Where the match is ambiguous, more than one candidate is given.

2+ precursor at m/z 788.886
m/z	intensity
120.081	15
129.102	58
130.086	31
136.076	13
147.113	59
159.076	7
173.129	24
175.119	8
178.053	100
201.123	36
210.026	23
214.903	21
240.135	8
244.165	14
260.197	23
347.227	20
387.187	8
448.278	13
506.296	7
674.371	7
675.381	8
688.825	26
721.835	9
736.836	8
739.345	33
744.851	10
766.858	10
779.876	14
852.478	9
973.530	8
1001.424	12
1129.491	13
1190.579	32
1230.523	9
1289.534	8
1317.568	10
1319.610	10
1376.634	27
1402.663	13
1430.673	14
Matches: not identified

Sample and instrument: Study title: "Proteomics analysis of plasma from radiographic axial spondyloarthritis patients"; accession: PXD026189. The sample is from Homo sapiens. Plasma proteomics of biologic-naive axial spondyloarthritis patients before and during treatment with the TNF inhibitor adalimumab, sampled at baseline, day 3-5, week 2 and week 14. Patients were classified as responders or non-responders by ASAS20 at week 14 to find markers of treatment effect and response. Sample details: material: depleted plasma; treatment: adalimumab; clinical group: axial spondyloarthritis, responder. Proteolytic enzyme: trypsin. The experiment used Q Exactive HF as its mass spectrometer.